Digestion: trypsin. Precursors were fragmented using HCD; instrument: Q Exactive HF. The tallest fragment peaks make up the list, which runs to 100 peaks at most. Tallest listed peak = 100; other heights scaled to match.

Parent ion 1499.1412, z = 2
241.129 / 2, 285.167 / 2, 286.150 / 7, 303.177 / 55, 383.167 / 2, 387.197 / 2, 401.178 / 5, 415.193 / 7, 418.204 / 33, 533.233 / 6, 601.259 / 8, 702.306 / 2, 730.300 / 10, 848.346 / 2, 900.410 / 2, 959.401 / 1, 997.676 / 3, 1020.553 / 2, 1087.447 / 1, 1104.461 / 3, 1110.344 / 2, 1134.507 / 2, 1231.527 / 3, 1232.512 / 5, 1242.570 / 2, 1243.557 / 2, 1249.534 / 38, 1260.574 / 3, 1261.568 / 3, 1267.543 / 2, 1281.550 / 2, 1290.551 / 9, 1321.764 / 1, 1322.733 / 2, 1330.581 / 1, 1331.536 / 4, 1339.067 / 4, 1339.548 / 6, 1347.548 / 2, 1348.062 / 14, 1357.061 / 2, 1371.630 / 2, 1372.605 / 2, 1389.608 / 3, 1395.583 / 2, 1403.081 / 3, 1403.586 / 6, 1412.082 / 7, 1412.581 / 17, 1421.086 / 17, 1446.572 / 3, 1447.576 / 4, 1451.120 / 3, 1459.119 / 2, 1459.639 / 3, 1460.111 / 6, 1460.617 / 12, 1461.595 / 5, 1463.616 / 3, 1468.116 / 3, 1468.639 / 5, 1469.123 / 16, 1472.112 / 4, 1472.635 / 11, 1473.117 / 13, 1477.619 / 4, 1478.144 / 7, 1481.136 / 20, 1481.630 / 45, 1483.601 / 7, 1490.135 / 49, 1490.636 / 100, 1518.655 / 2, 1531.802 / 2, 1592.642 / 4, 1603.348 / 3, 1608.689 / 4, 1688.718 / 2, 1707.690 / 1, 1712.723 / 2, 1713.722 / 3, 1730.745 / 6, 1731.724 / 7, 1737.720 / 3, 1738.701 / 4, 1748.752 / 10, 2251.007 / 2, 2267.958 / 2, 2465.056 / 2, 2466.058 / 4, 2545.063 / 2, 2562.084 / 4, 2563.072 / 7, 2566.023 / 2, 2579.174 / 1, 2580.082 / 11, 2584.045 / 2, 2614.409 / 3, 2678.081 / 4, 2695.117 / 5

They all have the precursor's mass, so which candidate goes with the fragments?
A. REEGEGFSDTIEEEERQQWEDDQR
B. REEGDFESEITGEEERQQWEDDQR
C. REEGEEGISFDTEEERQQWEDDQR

Final answer: C, REEGEEGISFDTEEERQQWEDDQR. Per candidate, the matched b and y ions number 20 for A, 19 for B and 26 for C.

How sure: 99%
What each peak is: 285.167 = y2-H2O | 286.150 = b2 | 303.177 = y2 | 387.197 = a3 | 401.178 = y3-NH3 | 415.193 = b3 | 418.204 = y3 | 533.233 = y4 | 601.259 = b5 | 702.306 = a6 | 730.300 = b6 | 848.346 = y6 | 900.410 = b8 | 959.401 = y7-NH3 | 1087.447 = y8-NH3 | 1104.461 = y8 | 1134.507 = b10 | 1231.527 = b11-H2O | 1232.512 = b11-NH3 | 1242.570 = y9-H2O | 1243.557 = y9-NH3 | 1249.534 = b11 | 1260.574 = y9 | 1261.568 = y9 iso1 | 1281.550 = b21-H2O^2+ | 1290.551 = b21^2+ | 1339.067 = b22-H2O^2+ | 1339.548 = b22-NH3^2+ | 1347.548 = y22-H2O^2+ | 1348.062 = b22^2+ | 1372.605 = y10-NH3 | 1389.608 = y10 | 1403.081 = b23-H2O^2+ | 1403.586 = b23-NH3^2+ | 1412.082 = b23^2+ | 1412.581 = y23-NH3^2+ | 1421.086 = y23^2+ | 1461.595 = b13-H2O | 1490.135 = prec-H2O^2+ | 1490.636 = prec-NH3^2+ | 1518.655 = y11 | 1608.689 = b14 | 1730.745 = y13-H2O | 1731.724 = y13-NH3 | 1737.720 = b15 | 1748.752 = y13 | 2267.958 = y18 | 2465.056 = b20 | 2466.058 = b20 iso1 | 2562.084 = b21-H2O | 2563.072 = b21-NH3 | 2580.082 = b21 | 2678.081 = b22-NH3 | 2695.117 = b22